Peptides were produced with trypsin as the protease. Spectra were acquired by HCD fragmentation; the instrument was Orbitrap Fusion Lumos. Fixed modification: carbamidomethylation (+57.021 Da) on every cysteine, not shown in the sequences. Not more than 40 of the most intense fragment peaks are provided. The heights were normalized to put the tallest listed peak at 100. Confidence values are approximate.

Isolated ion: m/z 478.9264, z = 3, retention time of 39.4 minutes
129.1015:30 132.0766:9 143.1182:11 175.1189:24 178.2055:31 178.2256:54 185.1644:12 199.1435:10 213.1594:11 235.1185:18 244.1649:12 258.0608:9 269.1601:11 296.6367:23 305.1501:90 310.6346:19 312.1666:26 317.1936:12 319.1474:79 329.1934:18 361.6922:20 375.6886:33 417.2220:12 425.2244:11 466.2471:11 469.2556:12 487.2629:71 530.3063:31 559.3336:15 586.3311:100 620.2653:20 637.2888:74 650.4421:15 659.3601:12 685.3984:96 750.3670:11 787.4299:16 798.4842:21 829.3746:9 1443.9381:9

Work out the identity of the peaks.
y1 = 175.1189, internal-IV-28 = 185.1644, internal-VV = 199.1435, internal-IV = 213.1594, internal-PH = 235.1185, b5-17^2 = 310.6346, y3-17 = 312.1666, b5^2 = 319.1474, y3 = 329.1934, b6^2 = 375.6886, b7^2 = 425.2244, b8-17^2 = 466.2471, y5-18 = 469.2556, y5 = 487.2629, y6 = 586.3311, b5-17 = 620.2653, b5 = 637.2888, y7 = 685.3984, b6 = 750.3670, y8 = 798.4842

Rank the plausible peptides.
KNCPHIVVGTPGR - high

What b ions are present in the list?
b5, b6 and b7.

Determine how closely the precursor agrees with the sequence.
The theoretical m/z is 478.9260, which gives an error of +0.8 ppm.

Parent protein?
Spliceosome RNA helicase DDX39B (DDX39B, Q13838), residues 163 to 175.

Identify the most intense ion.
You are looking at y6 at m/z 586.3311, which corresponds to the last 6 residues (VGTPGR), charge 1+.